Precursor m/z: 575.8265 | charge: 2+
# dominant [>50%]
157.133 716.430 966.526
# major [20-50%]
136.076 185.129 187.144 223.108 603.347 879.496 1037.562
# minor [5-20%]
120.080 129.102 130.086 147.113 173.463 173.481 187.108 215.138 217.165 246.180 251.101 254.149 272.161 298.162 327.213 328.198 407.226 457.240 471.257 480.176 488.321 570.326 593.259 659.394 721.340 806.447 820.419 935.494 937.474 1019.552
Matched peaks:
- y1, 147.113
- y2, 246.180
- y3, 488.321
- y4, 603.347
- y5, 716.430
- y6, 879.496
- y7, 966.526
- y8, 1037.562
- b2, 185.129
- b3, 272.161
- y1-H2O, 129.102
- y1-NH3, 130.086
- y8-H2O, 1019.552
- b3-H2O, 254.149
- a2, 157.133
- int(SY-CO), 223.108
- int(SY), 251.101
- int(DK(+114.04)V), 457.240
- int(LDK(+114.04)), 471.257
- int(LDK(+114.04)V), 570.326
- imm. Y, 136.076
Possible identities:
* LASYLDK(+114.04)VK - firm
Monoisotopic mass: 1149.6394 Da
Mass error: -0.8 ppm
Matched intensity: 71%
Precursor neutral mass: 1149.638 Da

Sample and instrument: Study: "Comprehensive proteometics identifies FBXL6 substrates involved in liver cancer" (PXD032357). Taxonomy: Mus musculus. Tissue ground in liquid nitrogen, lysed in 8 M urea with protease inhibitors and sonicated; proteins digested and ubiquitinated peptides enriched for label-free quantitative ubiquitomics on an Orbitrap Fusion. Recorded for this sample: material: liver tissue; health: hepatocellular carcinoma. The proteins were cleaved with trypsin. Spectra were recorded on Orbitrap Fusion using HCD fragmentation.